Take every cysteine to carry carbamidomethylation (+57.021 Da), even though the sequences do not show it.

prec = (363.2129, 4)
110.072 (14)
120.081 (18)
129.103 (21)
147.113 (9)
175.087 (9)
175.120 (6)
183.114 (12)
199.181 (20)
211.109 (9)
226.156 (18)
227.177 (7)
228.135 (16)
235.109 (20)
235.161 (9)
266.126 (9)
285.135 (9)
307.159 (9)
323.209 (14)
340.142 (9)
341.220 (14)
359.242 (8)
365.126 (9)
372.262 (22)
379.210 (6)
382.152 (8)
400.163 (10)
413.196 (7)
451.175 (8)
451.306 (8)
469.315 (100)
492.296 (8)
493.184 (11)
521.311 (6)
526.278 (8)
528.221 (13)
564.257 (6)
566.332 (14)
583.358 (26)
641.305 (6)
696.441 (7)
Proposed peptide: DFHQLLLNPPKK
Assignment confidence: confident, 99%
PTMs: none
Calculated mass: 1448.8140 Da
Precursor error: +5.9 ppm
Matched intensity: 81%
Cleavages seen: 8 of 11
From protein: Serine/threonine-protein phosphatase 6 regulatory subunit 2 (PPP6R2, O75170)
Organism: Homo sapiens
Observed mass: 1448.822 Da
Ion assignments: 469.315 y4, 583.358 y5, 372.262 y3, 129.103 y1-H2O, 199.181 int. LL-CO, 235.109 a2, 120.081 imm(F), 226.156 int. PK, 228.135 int. LN, 341.220 int. LLN, 110.072 imm(H), 566.332 y5-NH3, 323.209 int. PPK, 528.221 b4, 400.163 b3, 266.126 int. HQ, 285.135 int. FH, 235.161 y4²⁺, 147.113 y1, 526.278 int. FHQL, 382.152 b3-H2O, 492.296 int. HQLL, 451.306 y4-H2O, 227.177 int. LL, 696.441 y6, 413.196 int. FHQ, 379.210 int. HQL, 641.305 b5

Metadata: Derived from Homo sapiens. Peptides were generated by digestion with trypsin. Fragmentation technique: HCD.